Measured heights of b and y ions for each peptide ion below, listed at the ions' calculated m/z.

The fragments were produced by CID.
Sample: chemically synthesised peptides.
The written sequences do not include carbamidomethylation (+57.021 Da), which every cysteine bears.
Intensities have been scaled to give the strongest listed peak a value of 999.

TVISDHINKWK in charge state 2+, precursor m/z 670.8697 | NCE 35
(201.123, 86) "b2", (314.207, 82) "b3", (327.166, 12) "b6^2", (333.192, 191) "y2", (401.239, 26) "b4",
(413.240, 65) "y6^2", (461.287, 72) "y3", (514.270, 191) "y8^2", (516.266, 83) "b5", (570.812, 788) "y9^2",
(575.330, 205) "y4", (597.817, 199) "b10^2", (620.346, 97) "y10^2", (653.325, 999) "b6", (688.414, 130) "y5",
(766.409, 216) "b7", (825.473, 594) "y6", (880.452, 129) "b8", (940.500, 99) "y7", (1008.547, 290) "b9",
(1027.532, 379) "y8", (1140.616, 315) "y9", (1194.627, 117) "b10"

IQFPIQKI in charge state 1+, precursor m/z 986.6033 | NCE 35
(388.255, 69) "y3", (389.218, 55) "b3", (486.271, 156) "b4", (501.340, 25) "y4", (598.392, 999) "y5",
(599.355, 99) "b5", (727.414, 421) "b6", (745.461, 800) "y6", (855.509, 209) "b7", (873.519, 161) "y7"

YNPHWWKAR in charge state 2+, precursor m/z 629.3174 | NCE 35
(246.156, 15) "y2", (278.114, 40) "b2", (280.669, 1) "y4^2", (373.708, 6) "y5^2", (374.251, 31) "y3",
(375.166, 9) "b3", (442.238, 108) "y6^2", (442.696, 108) "b6^2", (490.764, 999) "y7^2", (512.225, 27) "b4",
(542.262, 12) "b8^2", (547.786, 48) "y8^2", (560.330, 113) "y4", (698.305, 38) "b5", (746.410, 233) "y5",
(883.469, 53) "y6", (884.384, 43) "b6", (980.521, 176) "y7", (1012.479, 10) "b7", (1083.516, 9) "b8",
(1094.564, 1) "y8"

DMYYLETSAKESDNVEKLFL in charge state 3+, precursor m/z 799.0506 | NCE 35
(247.075, 18) "b2", (279.170, 44) "y2", (325.200, 4) "y5^2", (392.254, 11) "y3", (410.138, 39) "b3",
(489.269, 4) "y8^2", (520.349, 29) "y4", (532.785, 3) "y9^2", (573.201, 41) "b4", (597.306, 11) "y10^2",
(601.774, 10) "b10^2", (649.392, 134) "y5", (661.354, 24) "y11^2", (666.295, 28) "b11^2", (686.285, 60) "b5",
(709.811, 16) "b12^2", (740.388, 55) "y13^2", (748.460, 31) "y6", (767.324, 76) "b13^2", (790.912, 80) "y14^2",
(815.328, 39) "b6", (824.346, 47) "b14^2", (855.433, 123) "y15^2", (862.503, 38) "y7", (873.880, 167) "b15^2",
(911.975, 169) "y16^2", (916.376, 30) "b7", (938.401, 50) "b16^2", (977.530, 19) "y8", (993.507, 283) "y17^2",
(1002.449, 213) "b17^2", (1003.408, 125) "b8", (1058.991, 999) "b18^2", (1064.562, 19) "y9", (1075.039, 194) "y18^2",
(1132.525, 793) "b19^2", (1140.559, 2) "y19^2", (1193.605, 9) "y10", (1202.540, 9) "b10", (1321.700, 4) "y11",
(1331.582, 10) "b11", (1418.614, 2) "b12", (1479.769, 1) "y13", (1533.641, 5) "b13", (1647.684, 1) "b14",
(1746.753, 8) "b15", (1875.795, 3) "b16"

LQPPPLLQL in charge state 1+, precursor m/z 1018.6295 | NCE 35
(339.203, 1) "b3", (373.245, 1) "y3", (436.255, 1) "b4", (486.329, 1) "y4", (533.308, 1) "b5",
(583.381, 26) "y5", (646.392, 22) "b6", (680.434, 36) "y6", (759.476, 51) "b7", (777.487, 999) "y7",
(887.535, 36) "b8", (905.545, 2) "y8"

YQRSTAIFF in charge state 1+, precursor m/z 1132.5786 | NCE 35
(426.239, 1) "y3", (448.230, 207) "b3", (497.276, 2) "y4", (535.262, 79) "b4", (598.324, 6) "y5",
(636.310, 65) "b5", (685.356, 9) "y6", (707.347, 170) "b6", (820.431, 381) "b7", (841.457, 256) "y7",
(967.500, 999) "b8", (969.515, 76) "y8"

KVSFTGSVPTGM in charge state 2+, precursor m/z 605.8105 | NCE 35
(207.080, 22) "y2", (228.171, 4) "b2", (308.127, 18) "y3", (315.203, 11) "b3", (354.190, 1) "b7^2",
(403.724, 3) "b8^2", (405.180, 805) "y4", (452.250, 8) "b9^2", (462.271, 45) "b4", (502.774, 12) "b10^2",
(504.249, 81) "y5", (531.285, 38) "b11^2", (563.319, 58) "b5", (591.281, 18) "y6", (620.340, 13) "b6",
(648.302, 44) "y7", (707.372, 75) "b7", (749.350, 58) "y8", (806.441, 999) "b8", (896.418, 20) "y9",
(903.493, 16) "b9", (983.450, 21) "y10", (1004.541, 76) "b10", (1061.563, 39) "b11", (1082.519, 2) "y11"

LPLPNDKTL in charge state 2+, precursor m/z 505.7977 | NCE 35
(211.144, 310) "b2", (233.150, 125) "y2", (238.639, 1) "y4^2", (324.228, 221) "b3", (344.187, 101) "y6^2",
(361.245, 49) "y3", (389.727, 10) "b7^2", (400.729, 257) "y7^2", (421.281, 8) "b4", (440.250, 249) "b8^2",
(449.256, 699) "y8^2", (476.271, 24) "y4", (535.324, 16) "b5", (590.314, 36) "y5", (650.351, 96) "b6",
(687.367, 999) "y6", (778.446, 437) "b7", (800.451, 227) "y7", (879.493, 46) "b8", (897.504, 83) "y8"

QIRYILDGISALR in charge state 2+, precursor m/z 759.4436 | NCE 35
(242.150, 4) "b2", (288.203, 16) "y2", (359.240, 11) "y3", (366.206, 3) "y7^2", (394.245, 7) "b6^2",
(398.251, 18) "b3", (446.272, 23) "y4", (451.758, 4) "b7^2", (479.290, 6) "y9^2", (480.269, 13) "b8^2",
(536.811, 6) "b9^2", (559.356, 9) "y5", (560.822, 9) "y10^2", (561.314, 14) "b4", (580.327, 11) "b10^2",
(615.846, 24) "b11^2", (616.378, 999) "y6", (638.872, 14) "y11^2", (672.388, 12) "b12^2", (674.398, 41) "b5",
(695.414, 77) "y12^2", (731.405, 175) "y7", (787.482, 32) "b6", (844.489, 76) "y8", (902.509, 790) "b7",
(957.573, 57) "y9", (959.531, 24) "b8", (1072.615, 41) "b9", (1120.636, 97) "y10", (1159.647, 12) "b10",
(1230.684, 20) "b11", (1276.737, 5) "y11", (1343.768, 46) "b12", (1389.821, 3) "y12"

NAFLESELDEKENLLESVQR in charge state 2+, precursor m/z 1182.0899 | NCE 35
(333.156, 18) "b3", (402.246, 76) "y3", (446.240, 62) "b4", (489.278, 537) "y4", (575.282, 109) "b5",
(608.338, 3) "y10^2", (618.321, 355) "y5", (662.314, 69) "b6", (703.328, 34) "b12^2", (730.373, 23) "y12^2",
(731.405, 312) "y6", (760.349, 30) "b13^2", (786.915, 16) "y13^2", (791.357, 83) "b7", (816.891, 35) "b14^2",
(844.489, 155) "y7", (873.433, 16) "b15^2", (894.952, 239) "y15^2", (904.441, 99) "b8", (937.955, 24) "b16^2",
(958.532, 621) "y8", (959.474, 393) "y16^2", (981.471, 23) "b17^2", (1016.016, 287) "y17^2", (1019.468, 245) "b9",
(1087.574, 715) "y9", (1089.550, 563) "y18^2", (1125.068, 69) "y19^2", (1148.511, 153) "b10", (1215.669, 638) "y10",
(1276.606, 32) "b11", (1344.712, 999) "y11", (1405.648, 224) "b12", (1459.739, 630) "y12", (1519.691, 65) "b13",
(1572.823, 466) "y13", (1632.775, 119) "b14", (1701.865, 150) "y14", (1745.859, 106) "b15", (1788.897, 238) "y15",
(1874.902, 109) "b16", (1917.940, 144) "y16", (1961.934, 12) "b17"

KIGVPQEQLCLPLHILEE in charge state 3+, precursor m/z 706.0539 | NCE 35
(242.186, 7) "b2", (248.168, 1) "b5^2", (277.103, 37) "y2", (299.208, 1) "b3", (312.197, 1) "b6^2",
(376.719, 3) "b7^2", (377.211, 3) "y6^2", (390.187, 9) "y3", (398.276, 180) "b4", (425.737, 42) "y7^2",
(482.279, 17) "y8^2", (495.329, 6) "b5", (497.290, 20) "b9^2", (503.271, 6) "y4", (562.294, 22) "y9^2",
(577.305, 39) "b10^2", (618.836, 35) "y10^2", (623.388, 14) "b6", (633.847, 91) "b11^2", (640.330, 22) "y5",
(682.866, 12) "y11^2", (738.916, 18) "b13^2", (747.387, 7) "y12^2", (752.430, 13) "b7", (753.414, 8) "y6",
(807.445, 34) "b14^2", (811.416, 3) "y13^2", (850.467, 190) "y7", (859.943, 286) "y14^2", (863.987, 141) "b15^2",
(880.489, 18) "b8", (909.477, 7) "y15^2", (920.529, 999) "b16^2", (937.988, 10) "y16^2", (963.551, 45) "y8",
(985.051, 795) "b17^2", (993.573, 19) "b9", (994.530, 22) "y17^2", (1123.582, 46) "y9", (1153.603, 11) "b10",
(1236.666, 7) "y10", (1266.688, 22) "b11", (1363.740, 1) "b12", (1364.724, 1) "y11", (1476.824, 1) "b13",
(1493.767, 1) "y12"